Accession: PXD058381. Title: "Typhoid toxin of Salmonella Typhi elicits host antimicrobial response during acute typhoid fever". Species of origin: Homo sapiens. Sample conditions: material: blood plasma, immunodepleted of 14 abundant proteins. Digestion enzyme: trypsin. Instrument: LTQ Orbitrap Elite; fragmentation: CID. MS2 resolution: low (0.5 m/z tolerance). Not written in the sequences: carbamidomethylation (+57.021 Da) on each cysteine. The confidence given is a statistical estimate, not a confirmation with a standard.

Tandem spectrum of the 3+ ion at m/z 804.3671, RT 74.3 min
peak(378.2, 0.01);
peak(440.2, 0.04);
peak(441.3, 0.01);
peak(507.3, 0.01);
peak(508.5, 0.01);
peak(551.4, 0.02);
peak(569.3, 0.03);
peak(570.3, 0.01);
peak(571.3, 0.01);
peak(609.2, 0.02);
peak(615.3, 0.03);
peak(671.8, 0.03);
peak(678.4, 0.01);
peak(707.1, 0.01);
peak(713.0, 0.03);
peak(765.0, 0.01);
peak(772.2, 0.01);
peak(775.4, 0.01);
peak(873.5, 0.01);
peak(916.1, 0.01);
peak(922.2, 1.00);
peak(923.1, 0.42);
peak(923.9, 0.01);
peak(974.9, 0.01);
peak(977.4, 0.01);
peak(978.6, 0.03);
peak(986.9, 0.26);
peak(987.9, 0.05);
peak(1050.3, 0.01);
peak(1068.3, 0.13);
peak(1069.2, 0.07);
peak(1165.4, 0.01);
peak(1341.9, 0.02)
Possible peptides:
1. [Formyl]-TFYEPGEEITYSCKPGYVSR - 35%
2. anything else - 65%
Peak labels:
  922.2 y16++
  615.3 y16+++
  986.9 y17++
  1068.3 y18++
  440.2 b3
  569.3 b4
  551.4 b4-H2O
  441.3 b3 M+1
  570.3 b4 M+1